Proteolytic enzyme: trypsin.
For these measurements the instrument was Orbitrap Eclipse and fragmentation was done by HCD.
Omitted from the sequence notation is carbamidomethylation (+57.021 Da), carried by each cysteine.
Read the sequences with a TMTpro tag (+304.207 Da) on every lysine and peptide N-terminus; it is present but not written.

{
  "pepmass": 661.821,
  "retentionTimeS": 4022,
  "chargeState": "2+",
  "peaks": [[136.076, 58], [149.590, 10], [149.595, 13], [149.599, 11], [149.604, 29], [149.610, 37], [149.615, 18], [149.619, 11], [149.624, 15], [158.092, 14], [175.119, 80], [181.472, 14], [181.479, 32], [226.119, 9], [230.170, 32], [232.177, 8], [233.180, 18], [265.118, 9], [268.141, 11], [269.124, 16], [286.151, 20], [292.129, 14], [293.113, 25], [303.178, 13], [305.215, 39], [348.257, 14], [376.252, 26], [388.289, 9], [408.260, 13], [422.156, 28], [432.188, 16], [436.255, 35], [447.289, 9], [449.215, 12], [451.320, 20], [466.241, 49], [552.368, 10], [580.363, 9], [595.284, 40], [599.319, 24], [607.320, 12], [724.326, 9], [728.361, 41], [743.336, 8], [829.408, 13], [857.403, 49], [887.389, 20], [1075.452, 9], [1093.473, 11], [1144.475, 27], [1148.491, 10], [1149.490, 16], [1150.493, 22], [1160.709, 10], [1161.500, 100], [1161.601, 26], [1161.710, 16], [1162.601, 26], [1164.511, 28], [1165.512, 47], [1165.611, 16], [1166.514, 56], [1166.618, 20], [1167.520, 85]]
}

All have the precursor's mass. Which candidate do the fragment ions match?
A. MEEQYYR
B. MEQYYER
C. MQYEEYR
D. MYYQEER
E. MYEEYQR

Which one? E, MYEEYQR. How many b and y ions does each candidate match? 3 for A, 3 for B, 3 for C, 5 for D and 10 for E.

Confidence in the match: high
Annotated peaks:
| m/z | ion |
|---|---|
| 136.076 | imm Y |
| 158.092 | y(1)-NH3+ |
| 175.119 | y(1)+ |
| 286.151 | y(2)-NH3+ |
| 303.178 | y(2)+ |
| 305.215 | cleaved tag |
| 408.260 | a(1)+ |
| 422.156 | internal YEE |
| 436.255 | b(1)+ |
| 449.215 | y(3)-NH3+ |
| 466.241 | y(3)+ |
| 595.284 | y(4)+ |
| 599.319 | b(2)+ |
| 724.326 | y(5)+ |
| 728.361 | b(3)+ |
| 829.408 | a(4)+ |
| 857.403 | b(4)+ |
| 887.389 | y(6)+ |